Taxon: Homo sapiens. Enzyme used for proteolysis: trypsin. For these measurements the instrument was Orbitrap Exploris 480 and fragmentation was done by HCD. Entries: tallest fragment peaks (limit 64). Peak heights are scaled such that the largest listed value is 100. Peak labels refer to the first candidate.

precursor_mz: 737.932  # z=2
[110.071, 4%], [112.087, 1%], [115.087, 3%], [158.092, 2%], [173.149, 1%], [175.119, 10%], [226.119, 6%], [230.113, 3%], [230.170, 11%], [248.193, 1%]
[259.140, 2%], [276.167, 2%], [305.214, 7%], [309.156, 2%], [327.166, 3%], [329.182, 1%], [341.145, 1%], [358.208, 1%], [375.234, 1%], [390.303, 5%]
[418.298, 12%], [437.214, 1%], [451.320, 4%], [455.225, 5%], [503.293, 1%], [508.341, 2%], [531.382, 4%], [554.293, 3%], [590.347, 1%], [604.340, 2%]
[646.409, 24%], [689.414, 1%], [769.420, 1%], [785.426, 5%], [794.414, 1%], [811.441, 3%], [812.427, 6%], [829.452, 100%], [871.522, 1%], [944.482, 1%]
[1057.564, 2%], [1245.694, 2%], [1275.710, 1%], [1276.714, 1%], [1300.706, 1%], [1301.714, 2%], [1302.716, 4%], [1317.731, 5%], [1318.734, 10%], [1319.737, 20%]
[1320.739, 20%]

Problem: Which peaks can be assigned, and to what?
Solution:
- y1 +R, 175.119
- y2 +T, 276.167
- y3 +V, 375.234
- y4 +Q, 503.293
- y5 +T, 604.340
- y7 +PQ, 829.452
- y8 +D, 944.482
- y9 +I, 1057.564
- b1 +(+304.21)-L, 418.298
- b2 +I, 531.382
- b3 +D, 646.409
- b5 +PQ, 871.522
- y1-NH3, 158.092
- y2-NH3, 259.140
- y3-NH3, 358.208
- y7-H2O, 811.441
- y7-NH3, 812.427
- a1, 390.303
- int. PQ, 226.119
- int. QT, 230.113
- int. PQT-H2O, 309.156
- int. PQT, 327.166
- int. TQV, 329.182
- int. DPQ, 341.145
- int. PQTQ, 455.225
- int. PQTQV, 554.293
- R-NH3 immonium, 112.087
- tag ion, 305.214

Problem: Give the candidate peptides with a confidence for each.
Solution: (+304.21)-LIDPQTQVTR
Confidence: very strong, 99%

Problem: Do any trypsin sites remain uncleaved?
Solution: No.

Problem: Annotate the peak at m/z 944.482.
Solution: The peak at m/z 944.482 is assigned to y8, which represents the last 8 residues (DPQTQVTR), charge 1+.

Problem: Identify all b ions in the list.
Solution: b1, b2, b3 and b5.